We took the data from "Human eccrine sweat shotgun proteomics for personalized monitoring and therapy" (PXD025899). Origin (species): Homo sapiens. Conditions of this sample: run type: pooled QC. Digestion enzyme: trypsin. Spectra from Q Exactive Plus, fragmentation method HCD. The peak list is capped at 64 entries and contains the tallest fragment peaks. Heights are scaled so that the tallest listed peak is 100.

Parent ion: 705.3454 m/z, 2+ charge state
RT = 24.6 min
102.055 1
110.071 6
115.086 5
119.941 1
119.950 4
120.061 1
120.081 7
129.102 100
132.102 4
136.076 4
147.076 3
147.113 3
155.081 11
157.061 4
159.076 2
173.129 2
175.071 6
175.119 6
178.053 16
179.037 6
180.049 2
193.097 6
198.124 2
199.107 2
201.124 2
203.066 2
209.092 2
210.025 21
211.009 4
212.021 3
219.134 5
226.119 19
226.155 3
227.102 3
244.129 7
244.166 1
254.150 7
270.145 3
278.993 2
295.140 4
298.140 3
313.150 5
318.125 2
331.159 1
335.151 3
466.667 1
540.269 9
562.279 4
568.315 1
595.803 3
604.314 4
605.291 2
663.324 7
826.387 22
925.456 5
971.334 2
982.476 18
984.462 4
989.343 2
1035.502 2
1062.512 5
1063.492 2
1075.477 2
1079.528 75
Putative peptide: SDKPGVYTNIC(+57.02)R
P(correct): 99%
Could also be: none
Chemical formula: C59H96N18O20S; Monoisotopic mass: 1408.6769 Da; Bond coverage: 9 of 11; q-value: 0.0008; Protein: Kallikrein-8 (KLK8, O60259); Protein positions: 236-247; Organism: Homo sapiens; Neutral mass: 1408.676 Da
Explained peaks:
Y immonium 136.076
a2 175.071
y1 175.119
b2 203.066
int(PGV) 254.150
b3-H2O 313.150
y2-NH3 318.125
b3 331.159
y2 335.151
y9(2+) 540.269
y4 562.279
y10-NH3(2+) 595.803
y10(2+) 604.314
y5 663.324
y6 826.387
y7 925.456
y8 982.476
y9-NH3 1062.512
y9 1079.528